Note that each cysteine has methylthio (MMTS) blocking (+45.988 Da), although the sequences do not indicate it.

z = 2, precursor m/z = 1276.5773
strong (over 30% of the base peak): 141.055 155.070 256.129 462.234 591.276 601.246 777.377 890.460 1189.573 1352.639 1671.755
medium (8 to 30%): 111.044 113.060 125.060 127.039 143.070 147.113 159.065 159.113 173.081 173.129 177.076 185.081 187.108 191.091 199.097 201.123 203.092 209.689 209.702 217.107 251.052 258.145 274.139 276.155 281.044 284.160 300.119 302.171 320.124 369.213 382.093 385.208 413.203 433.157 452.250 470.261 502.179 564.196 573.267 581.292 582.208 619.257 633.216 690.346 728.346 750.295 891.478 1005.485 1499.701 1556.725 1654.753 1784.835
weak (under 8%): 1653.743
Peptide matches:
* SVSLTCMIN[Deamidated]GFYPSDISVEWEK | 99%
Precursor mass error: +3.1 ppm; Matched intensity: 61%
Fragment matches: y1 (147.11) | a2 (159.11) | internal-SL-CO (173.13) | b2 (187.11) | internal-SL (201.12) | internal-TC (251.05) | b3-H2O (256.13) | y2-H2O (258.15) | b3 (274.14) | y2 (276.16) | internal-CM (281.04) | internal-SLT-H2O (284.16) | internal-PSD (300.12) | internal-SLT (302.17) | internal-N[Deamidated]GF (320.12) | b4-H2O (369.21) | internal-TCM (382.09) | internal-PSDI (413.20) | y3 (462.23) | b5-H2O (470.26) | y4-H2O (573.27) | y4 (591.28) | b6-H2O (619.26) | y5 (690.35) | b7-H2O (750.30) | y6 (777.38) | y7 (890.46) | y8 (1005.49) | y10 (1189.57) | y11 (1352.64) | y12 (1499.70) | y13 (1556.73) | y14-H2O (1653.74) | y14-H2O isotope (1654.75) | y14 (1671.76) | y15 (1784.84)

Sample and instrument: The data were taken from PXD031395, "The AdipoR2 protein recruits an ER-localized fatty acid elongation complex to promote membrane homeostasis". Species listed for the study: Caenorhabditis elegans and Homo sapiens. Sample details: strain: HEK293; material: cells; extract: anti-HA immunoprecipitate; method: Q Exactive HF, HCD. enzyme=trypsin. Acquired with HCD fragmentation.